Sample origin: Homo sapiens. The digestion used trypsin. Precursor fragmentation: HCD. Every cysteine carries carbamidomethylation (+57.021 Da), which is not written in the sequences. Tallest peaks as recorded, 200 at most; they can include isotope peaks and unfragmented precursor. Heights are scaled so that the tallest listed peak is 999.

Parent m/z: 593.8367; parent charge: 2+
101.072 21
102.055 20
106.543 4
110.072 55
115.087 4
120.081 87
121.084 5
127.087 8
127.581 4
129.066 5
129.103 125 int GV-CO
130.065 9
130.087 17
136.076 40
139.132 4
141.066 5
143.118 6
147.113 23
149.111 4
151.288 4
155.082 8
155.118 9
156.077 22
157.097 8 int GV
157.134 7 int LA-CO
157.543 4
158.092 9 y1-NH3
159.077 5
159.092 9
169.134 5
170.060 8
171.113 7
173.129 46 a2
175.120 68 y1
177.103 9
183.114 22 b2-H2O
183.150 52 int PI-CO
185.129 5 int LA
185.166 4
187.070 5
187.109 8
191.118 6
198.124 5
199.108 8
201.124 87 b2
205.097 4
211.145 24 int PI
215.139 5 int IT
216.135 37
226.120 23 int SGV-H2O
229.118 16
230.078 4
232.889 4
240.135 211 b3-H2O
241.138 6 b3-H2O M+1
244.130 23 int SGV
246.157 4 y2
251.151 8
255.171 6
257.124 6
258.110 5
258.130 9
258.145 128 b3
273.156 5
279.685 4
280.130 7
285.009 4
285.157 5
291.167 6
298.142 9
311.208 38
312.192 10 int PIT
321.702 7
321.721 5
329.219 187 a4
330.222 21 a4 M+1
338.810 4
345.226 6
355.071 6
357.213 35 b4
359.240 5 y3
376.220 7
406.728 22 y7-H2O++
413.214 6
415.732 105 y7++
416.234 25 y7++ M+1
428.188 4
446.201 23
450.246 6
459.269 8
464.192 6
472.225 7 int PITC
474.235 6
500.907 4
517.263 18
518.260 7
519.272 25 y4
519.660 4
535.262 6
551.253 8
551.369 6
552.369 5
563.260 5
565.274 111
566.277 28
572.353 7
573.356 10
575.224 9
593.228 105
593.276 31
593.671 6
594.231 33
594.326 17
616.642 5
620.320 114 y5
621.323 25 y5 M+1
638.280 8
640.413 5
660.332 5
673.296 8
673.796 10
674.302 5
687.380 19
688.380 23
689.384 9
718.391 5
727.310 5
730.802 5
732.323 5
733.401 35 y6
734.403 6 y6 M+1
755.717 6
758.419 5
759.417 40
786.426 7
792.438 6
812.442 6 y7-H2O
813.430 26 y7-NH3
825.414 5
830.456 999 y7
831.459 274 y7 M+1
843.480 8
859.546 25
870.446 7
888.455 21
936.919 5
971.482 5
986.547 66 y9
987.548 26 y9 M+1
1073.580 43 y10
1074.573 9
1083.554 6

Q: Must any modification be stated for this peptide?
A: No, there is none to report.

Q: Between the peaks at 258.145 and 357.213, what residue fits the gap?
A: The peaks are 99.068 apart, matching valine (V) with residue mass 99.068.

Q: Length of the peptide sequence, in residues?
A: The peptide is 11 residues long.

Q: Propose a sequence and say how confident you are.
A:
1. LSGVPITCLAR	0.99

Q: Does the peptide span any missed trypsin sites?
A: Missed cleavages: none.

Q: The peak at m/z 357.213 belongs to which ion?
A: The peak at m/z 357.213 comes from b4, that is, the first 4 residues (LSGV), charge 1+.

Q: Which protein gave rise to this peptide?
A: V-set and immunoglobulin domain-containing protein 10-like (VSIG10L, Q86VR7), residues 554 to 564.